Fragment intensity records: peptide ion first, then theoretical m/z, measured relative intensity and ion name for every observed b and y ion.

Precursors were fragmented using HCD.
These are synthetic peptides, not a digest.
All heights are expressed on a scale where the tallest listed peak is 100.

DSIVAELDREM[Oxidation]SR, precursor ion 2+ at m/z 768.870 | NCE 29
175.119 Th / 40 "y1"
203.066 Th / 13 "b2"
262.151 Th / 6 "y2"
316.150 Th / 59 "b3"
409.186 Th / 6 "y3"
415.219 Th / 31 "b4"
461.724 Th / 17 "y7^2+"
486.256 Th / 17 "b5"
561.764 Th / 4 "y9^2+"
615.298 Th / 7 "b6"
694.330 Th / 61 "y5"
711.356 Th / 100 "y12^2+"
1128.553 Th / 21 "b10"

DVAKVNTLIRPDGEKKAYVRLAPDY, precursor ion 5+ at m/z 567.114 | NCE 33
182.081 Th / 100 "y1"
215.103 Th / 27 "b2"
286.140 Th / 4 "b3"
297.108 Th / 3 "y2"
394.161 Th / 8 "y3"
414.235 Th / 3 "b4"
513.303 Th / 6 "b5"
546.305 Th / 2 "b15^3+"
555.835 Th / 2 "b10^2+"
589.004 Th / 14 "b16^3+"
598.327 Th / 2 "y10^2+"
604.362 Th / 4 "b11^2+"
612.683 Th / 8 "b17^3+"
627.346 Th / 4 "b6"
661.875 Th / 6 "b12^2+"
662.375 Th / 6 "y11^2+"
664.362 Th / 13 "y17^3+"
700.060 Th / 2 "b19^3+"
728.394 Th / 2 "b7"
735.739 Th / 1 "y19^3+"
754.907 Th / 8 "b14^2+"
755.407 Th / 7 "y13^2+"
773.753 Th / 2 "y20^3+"
789.788 Th / 8 "b21^3+"
806.776 Th / 5 "y21^3+"
813.467 Th / 17 "b22^3+"
818.954 Th / 5 "b15^2+"
833.452 Th / 1 "y7"
841.478 Th / 1 "b8"
849.474 Th / 3 "y22^3+"
996.515 Th / 3 "y8"
1067.552 Th / 2 "y9"

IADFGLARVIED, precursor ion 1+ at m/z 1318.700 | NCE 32
300.155 Th / 3 "b3"
504.245 Th / 13 "b5"
617.329 Th / 5 "b6"
631.341 Th / 3 "y5"
688.366 Th / 2 "b7"
702.378 Th / 3 "y6"
815.462 Th / 1 "y7"
844.468 Th / 12 "b8"
872.484 Th / 4 "y8"
943.536 Th / 3 "b9"
1019.552 Th / 100 "y9"
1056.620 Th / 3 "b10"
1134.579 Th / 7 "y10"
1185.663 Th / 21 "b11"

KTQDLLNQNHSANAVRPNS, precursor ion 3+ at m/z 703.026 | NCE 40
220.093 Th / 4 "y2"
230.150 Th / 12 "b2"
317.146 Th / 39 "y3"
322.180 Th / 4 "y6^2+"
358.208 Th / 4 "b3"
407.227 Th / 4 "b7^2+"
473.247 Th / 38 "y4"
526.765 Th / 12 "y10^2+"
572.315 Th / 16 "y5"
583.787 Th / 1 "y11^2+"
586.320 Th / 10 "b5"
596.807 Th / 1 "b10^2+"
640.323 Th / 3 "b11^2+"
643.352 Th / 25 "y6"
699.404 Th / 10 "b6"
704.837 Th / 7 "y13^2+"
757.395 Th / 38 "y7"
761.379 Th / 6 "y14^2+"
817.916 Th / 3 "b15^2+"
828.432 Th / 64 "y8"
875.435 Th / 4 "y16^2+"
915.464 Th / 100 "y9"
941.505 Th / 3 "b8"
1052.523 Th / 32 "y10"
1055.548 Th / 6 "b9"
1166.566 Th / 14 "y11"
1294.625 Th / 7 "y12"
1408.668 Th / 7 "y13"